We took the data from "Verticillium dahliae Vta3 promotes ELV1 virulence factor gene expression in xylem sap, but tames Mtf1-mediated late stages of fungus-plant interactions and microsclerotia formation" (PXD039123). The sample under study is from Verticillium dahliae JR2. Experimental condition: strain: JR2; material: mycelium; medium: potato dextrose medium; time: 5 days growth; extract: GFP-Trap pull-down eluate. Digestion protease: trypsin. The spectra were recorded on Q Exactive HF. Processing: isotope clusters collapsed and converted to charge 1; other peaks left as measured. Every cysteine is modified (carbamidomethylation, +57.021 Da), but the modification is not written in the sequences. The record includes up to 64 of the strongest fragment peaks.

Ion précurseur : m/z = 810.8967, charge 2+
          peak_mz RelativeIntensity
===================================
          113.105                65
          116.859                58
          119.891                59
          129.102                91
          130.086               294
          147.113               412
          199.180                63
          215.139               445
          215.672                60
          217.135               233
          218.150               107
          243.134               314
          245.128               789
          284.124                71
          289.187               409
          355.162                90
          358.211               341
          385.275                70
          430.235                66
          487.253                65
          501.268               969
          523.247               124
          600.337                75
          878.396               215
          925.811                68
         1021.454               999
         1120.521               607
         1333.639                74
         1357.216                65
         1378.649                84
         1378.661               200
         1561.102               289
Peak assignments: 147.113 y1 +K; 218.150 y2 +A; 289.187 y3 +A; 501.268 y5 +PD; 1021.454 y10; 1378.661 y13 +PFL; 243.134 b2 +IE; 487.253 b4 +PF; 600.337 b5 +L; 1120.521 b10; 129.102 y1-H2O; 130.086 y1-NH3; 215.139 a2; 217.135 int PF-CO; 245.128 int PF; 284.124 int PDA; 355.162 int PDAA; 358.211 int PFL
First choice: IEPFLPQGTDPDAAK with a sodium ion in place of a proton (+21.982 Da); the site is not settled
Est. probability: 0.90
Neutral mass: 1619.779 Da